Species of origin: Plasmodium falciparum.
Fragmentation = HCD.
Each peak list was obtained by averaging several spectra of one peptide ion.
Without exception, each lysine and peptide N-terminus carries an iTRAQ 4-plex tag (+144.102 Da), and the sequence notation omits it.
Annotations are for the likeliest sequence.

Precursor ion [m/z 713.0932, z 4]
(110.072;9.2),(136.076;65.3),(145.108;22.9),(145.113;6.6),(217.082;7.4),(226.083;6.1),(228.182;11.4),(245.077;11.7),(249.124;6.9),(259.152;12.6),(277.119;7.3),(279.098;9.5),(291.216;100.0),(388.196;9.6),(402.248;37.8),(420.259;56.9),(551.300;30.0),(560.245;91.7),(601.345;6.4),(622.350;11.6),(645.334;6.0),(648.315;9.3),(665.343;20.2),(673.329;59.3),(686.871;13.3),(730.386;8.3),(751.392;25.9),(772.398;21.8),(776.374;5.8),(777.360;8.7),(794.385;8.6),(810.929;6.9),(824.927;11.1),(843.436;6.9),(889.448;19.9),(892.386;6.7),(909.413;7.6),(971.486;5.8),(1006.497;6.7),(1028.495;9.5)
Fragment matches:
- 291.216: y1 +K
- 420.259: y2 +E
- 551.300: y3 +M
- 665.343: y4 +N
- 794.385: y5 +E
- 909.413: y6 +D
- 259.152: b1 +N
- 388.196: b2 +E
- 560.245: b4 +GD
- 673.329: b5 +L
- 772.398: b6 +V
- 843.436: b7 +A
- 971.486: b8 +Q
- 622.350: b9²⁺ +K
- 686.871: b10²⁺ +E
- 751.392: b11²⁺ +E
- 824.927: b12²⁺ +F
- 889.448: b13²⁺ +E
- 1028.495: b15²⁺ +YD
- 402.248: y2-H2O
- 648.315: y4-NH3
- 776.374: y5-H2O
- 777.360: y5-NH3
- 892.386: y6-NH3
- 645.334: a5
- 217.082: int. DE-CO
- 245.077: int. DE
- 249.124: int. EF-CO
- 277.119: int. EF
- 279.098: int. YD
- 601.345: int. AQKE
- 136.076: imm(Y)
- 145.108: whole tag
Top candidate: NEGDLVAQKEEFEYDENMEK (confidence 99%)
PTMs: only the fixed ones; Share of listed intensity explained: 93%; Order not fixed by the main ion series: G3-D4